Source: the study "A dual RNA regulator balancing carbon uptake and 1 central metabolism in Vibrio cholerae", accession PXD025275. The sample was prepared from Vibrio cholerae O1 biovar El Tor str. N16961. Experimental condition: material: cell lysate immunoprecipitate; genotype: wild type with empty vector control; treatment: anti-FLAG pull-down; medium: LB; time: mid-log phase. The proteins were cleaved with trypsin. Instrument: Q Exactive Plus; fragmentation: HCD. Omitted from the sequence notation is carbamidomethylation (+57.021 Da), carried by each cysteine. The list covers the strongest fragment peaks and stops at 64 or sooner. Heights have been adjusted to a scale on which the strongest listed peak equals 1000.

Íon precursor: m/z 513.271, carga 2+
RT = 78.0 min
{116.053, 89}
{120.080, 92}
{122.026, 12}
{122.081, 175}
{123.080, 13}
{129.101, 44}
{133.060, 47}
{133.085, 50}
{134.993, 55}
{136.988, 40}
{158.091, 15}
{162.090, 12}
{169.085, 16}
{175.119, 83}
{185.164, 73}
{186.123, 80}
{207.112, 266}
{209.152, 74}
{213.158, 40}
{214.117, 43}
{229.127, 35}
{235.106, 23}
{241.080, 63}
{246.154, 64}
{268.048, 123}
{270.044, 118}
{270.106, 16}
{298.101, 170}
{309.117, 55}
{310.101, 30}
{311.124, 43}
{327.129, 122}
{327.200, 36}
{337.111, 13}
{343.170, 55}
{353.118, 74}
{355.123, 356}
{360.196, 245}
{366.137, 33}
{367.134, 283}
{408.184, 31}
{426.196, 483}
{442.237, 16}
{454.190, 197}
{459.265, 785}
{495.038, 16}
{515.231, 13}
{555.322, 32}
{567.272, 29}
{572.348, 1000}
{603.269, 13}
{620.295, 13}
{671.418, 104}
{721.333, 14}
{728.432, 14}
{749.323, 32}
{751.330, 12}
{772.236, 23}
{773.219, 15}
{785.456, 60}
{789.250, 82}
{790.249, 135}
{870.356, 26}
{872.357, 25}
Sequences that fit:
  [Gln->pyro-Glu]-QEGGVIVNAR (very high, 99%)
Modifications: cyclisation to pyroglutamate on the N-terminus
Formula: C43H72N14O15
Protein match: FlgO domain-containing protein (VC_2207, Q9KQ00)
Position in protein: 157-166
Measured neutral mass: 1024.527 Da
Order not fixed by the main ion series: Q1-E2
Peak identities: 175.119 y1, 246.154 y2, 360.196 y3, 459.265 y4, 572.348 y5, 671.418 y6, 728.432 y7, 785.456 y8, 241.080 b2, 298.101 b3, 355.123 b4, 454.190 b5, 567.272 b6, 158.091 y1-NH3, 229.127 y2-NH3, 343.170 y3-NH3, 442.237 y4-NH3, 555.322 y5-NH3, 337.111 b4-H2O, 270.106 a3, 327.129 a4, 426.196 a5, 185.164 VI-CO internal, 186.123 VN-CO internal, 213.158 VI internal, 214.117 VN internal, 327.200 IVN internal